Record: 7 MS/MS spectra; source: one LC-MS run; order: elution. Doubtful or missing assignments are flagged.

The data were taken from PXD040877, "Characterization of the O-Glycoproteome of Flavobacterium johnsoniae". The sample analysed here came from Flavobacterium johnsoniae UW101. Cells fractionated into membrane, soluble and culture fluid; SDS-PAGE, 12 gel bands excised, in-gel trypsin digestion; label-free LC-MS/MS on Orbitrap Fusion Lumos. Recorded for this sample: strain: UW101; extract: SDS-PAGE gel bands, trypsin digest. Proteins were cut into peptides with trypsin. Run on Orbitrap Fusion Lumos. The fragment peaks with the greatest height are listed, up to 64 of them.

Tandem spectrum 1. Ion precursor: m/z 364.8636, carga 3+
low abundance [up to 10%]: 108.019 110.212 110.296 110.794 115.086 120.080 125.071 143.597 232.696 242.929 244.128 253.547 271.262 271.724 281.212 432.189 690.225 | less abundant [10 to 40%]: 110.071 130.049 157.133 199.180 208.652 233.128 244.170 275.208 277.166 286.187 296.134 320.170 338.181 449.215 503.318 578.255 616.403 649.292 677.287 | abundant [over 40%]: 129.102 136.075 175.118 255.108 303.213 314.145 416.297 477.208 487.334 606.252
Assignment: (+42.01)-DRYEALKR
Match probability: 0.85
Competing matches: n/a
Molecular formula: C47H77N15O15 | Precursor error: -3.1 ppm | Protein: RNA helicase (Fjoh_2402, A5FH88) | Measured neutral mass: 1091.569 Da | Residues whose order the peaks leave open: D1-R2
Fragment assignments: 175.118 y1, 303.213 y2, 416.297 y3, 208.652 y3++, 487.334 y4, 244.170 y4++, 314.145 b2, 477.208 b3, 606.252 b4, 677.287 b5, 286.187 y2-NH3, 143.597 y2-NH3++, 296.134 b2-H2O, 130.049 a1, 449.215 a3, 578.255 a4, 649.292 a5, 320.170 RY internal, 136.075 immonium Y

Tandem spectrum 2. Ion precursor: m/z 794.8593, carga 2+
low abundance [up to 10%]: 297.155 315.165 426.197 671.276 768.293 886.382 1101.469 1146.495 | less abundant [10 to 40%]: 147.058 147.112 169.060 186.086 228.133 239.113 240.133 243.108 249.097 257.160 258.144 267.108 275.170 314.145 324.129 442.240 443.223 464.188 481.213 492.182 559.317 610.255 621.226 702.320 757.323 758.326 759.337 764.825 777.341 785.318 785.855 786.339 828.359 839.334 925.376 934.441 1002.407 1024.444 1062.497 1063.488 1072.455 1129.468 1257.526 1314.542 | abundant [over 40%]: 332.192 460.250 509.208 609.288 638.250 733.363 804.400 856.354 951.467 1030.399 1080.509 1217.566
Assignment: ANGEHEFAC(+71.04)VQGQK
Match probability: 0.90
Competing matches: n/a
Molecular formula: C66H101N21O23S | Precursor error: -3.7 ppm | Protein: 4Fe-4S ferredoxin, iron-sulfur binding domain protein (Fjoh_1635, A5FJF2) | Measured neutral mass: 1587.704 Da | Residues whose order the peaks leave open: none
Fragment assignments: 147.112 y1, 275.170 y2, 332.192 y3, 460.250 y4, 559.317 y5, 733.363 y6, 804.400 y7, 951.467 y8, 1080.509 y9, 1217.566 y10, 609.288 y10++, 702.320 y12++, 759.337 y13++, 186.086 b2, 243.108 b3, 509.208 b5, 638.250 b6, 785.318 b7, 856.354 b8, 1030.399 b9, 1129.468 b10, 1257.526 b11, 1314.542 b12, 257.160 y2-H2O, 258.144 y2-NH3, 315.165 y3-NH3, 442.240 y4-H2O, 443.223 y4-NH3, 934.441 y8-NH3, 1062.497 y9-H2O, 1063.488 y9-NH3, 169.060 b2-NH3, 492.182 b5-NH3, 621.226 b6-NH3, 768.293 b7-NH3, 839.334 b8-NH3, 481.213 a5, 610.255 a6, 757.323 a7, 828.359 a8, 1002.407 a9, 1101.469 a10, 785.855 parent-H2O++, 786.339 parent-NH3++, 228.133 VQ internal, 239.113 EH-CO internal, 249.097 EH-H2O internal, 267.108 EH internal, 314.145 QGQ internal, 324.129 GEH internal

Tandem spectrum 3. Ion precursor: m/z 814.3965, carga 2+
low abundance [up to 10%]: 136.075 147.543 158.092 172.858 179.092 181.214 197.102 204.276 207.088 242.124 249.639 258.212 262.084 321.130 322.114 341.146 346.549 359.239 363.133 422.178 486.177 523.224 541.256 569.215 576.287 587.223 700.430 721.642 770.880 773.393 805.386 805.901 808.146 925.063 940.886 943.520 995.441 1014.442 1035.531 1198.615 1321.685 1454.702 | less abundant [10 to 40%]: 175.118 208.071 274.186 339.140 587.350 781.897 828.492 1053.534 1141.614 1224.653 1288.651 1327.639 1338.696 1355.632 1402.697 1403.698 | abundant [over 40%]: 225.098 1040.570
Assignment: SHNM(+15.99)TPDQIVEAIR picked at isotope +1
Match probability: 0.99
Competing matches: n/a
Molecular formula: C67H111N21O24S | Protein: Acriflavin resistance protein (Fjoh_4285, A5FBY4) | Measured neutral mass: 1626.778 Da (M+1 peak) | Residues whose order the peaks leave open: S1-H2, V10-E11, A12-I13
Fragment assignments: 175.118 y1, 359.239 y3, 587.350 y5, 700.430 y6, 828.492 y7, 943.520 y8, 1040.570 y9, 1141.614 y10, 1288.651 y11, 1402.697 y12, 225.098 b2, 339.140 b3, 486.177 b4, 587.223 b5, 158.092 y1-NH3, 1224.653 y11-CH4SO, 1338.696 y12-CH4SO, 207.088 b2-H2O, 321.130 b3-H2O, 322.114 b3-NH3, 422.178 b4-CH4SO, 523.224 b5-CH4SO, 569.215 b5-H2O, 197.102 a2, 781.897 parent-CH4SO++, 805.386 parent-NH3++, 262.084 NM(+15.99) internal, 341.146 PDQ internal, 363.133 NM(+15.99)T internal, 1403.698 y12 isotope

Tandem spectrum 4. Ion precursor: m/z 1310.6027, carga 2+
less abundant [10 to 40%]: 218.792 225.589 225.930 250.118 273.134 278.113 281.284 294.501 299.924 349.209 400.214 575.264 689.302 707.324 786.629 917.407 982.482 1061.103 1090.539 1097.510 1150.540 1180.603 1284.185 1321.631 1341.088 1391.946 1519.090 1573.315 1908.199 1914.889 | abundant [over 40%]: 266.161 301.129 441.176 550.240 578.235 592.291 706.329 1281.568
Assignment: NYYHKPVASFNW(+15.99)DYNINETTK
Match probability: 0.75
Competing matches: n/a
Measured neutral mass: 2619.191 Da
Fragment assignments: 349.209 y3, 592.291 y5, 982.482 y8, 1097.510 y9, 707.324 y11++, 1914.889 y16, 278.113 b2, 441.176 b3, 578.235 b4, 706.329 b5, 1321.631 b11, 575.264 y5-NH3, 1281.568 y10-H2O, 689.302 b5-NH3, 250.118 a2, 550.240 a4, 266.161 HK internal, 273.134 YH-CO internal, 301.129 YH internal

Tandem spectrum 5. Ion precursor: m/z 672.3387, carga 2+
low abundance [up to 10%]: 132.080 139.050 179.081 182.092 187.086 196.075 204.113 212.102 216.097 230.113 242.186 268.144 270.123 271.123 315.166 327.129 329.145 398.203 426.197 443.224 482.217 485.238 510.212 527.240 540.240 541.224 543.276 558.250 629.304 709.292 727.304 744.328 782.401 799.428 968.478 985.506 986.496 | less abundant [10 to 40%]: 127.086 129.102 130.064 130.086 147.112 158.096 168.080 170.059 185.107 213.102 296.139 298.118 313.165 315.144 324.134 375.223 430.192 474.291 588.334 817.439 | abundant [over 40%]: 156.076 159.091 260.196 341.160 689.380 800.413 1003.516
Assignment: (+26.02)-QWWQTNVDIK
Match probability: 0.80
Competing matches: n/a
Measured neutral mass: 1342.663 Da
Fragment assignments: 147.112 y1, 260.196 y2, 375.223 y3, 474.291 y4, 588.334 y5, 689.380 y6, 817.439 y7, 1003.516 y8, 341.160 b2, 527.240 b3, 129.102 y1-H2O, 130.086 y1-NH3, 242.186 y2-H2O, 799.428 y7-H2O, 800.413 y7-NH3, 985.506 y8-H2O, 986.496 y8-NH3, 324.134 b2-NH3, 510.212 b3-NH3, 127.086 a1, 313.165 a2, 212.102 QT-H2O internal, 216.097 TN internal, 230.113 QT internal, 315.144 WQ internal, 315.166 TNV internal, 329.145 NVD internal, 430.192 TNVD internal, 443.224 QTNV internal, 159.091 immonium W

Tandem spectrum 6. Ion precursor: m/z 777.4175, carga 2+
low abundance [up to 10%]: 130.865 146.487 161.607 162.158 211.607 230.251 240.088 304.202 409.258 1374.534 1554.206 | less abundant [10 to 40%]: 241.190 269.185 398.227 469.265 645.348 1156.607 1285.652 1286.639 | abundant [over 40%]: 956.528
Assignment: (+42.01)-ILEAEPTIGYIHR
Match probability: 0.35
Competing matches: n/a
Measured neutral mass: 1552.820 Da
Fragment assignments: 645.348 y5, 956.528 y8, 1156.607 y10, 1285.652 y11, 269.185 b2, 398.227 b3, 469.265 b4, 241.190 a2

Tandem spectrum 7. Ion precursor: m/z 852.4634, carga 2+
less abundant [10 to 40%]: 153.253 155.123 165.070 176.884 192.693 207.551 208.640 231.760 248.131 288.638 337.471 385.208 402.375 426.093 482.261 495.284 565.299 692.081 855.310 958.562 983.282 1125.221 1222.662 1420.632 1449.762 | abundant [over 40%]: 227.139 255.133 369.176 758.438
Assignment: (+26.02)-EVNITYSLPSSLVQK
Match probability: 0.40
Competing matches: n/a
Measured neutral mass: 1702.912 Da
Fragment assignments: 758.438 y7, 958.562 y9, 1222.662 y11, 255.133 b2, 369.176 b3, 482.261 b4, 565.299 b5-H2O, 227.139 a2, 385.208 SLPS internal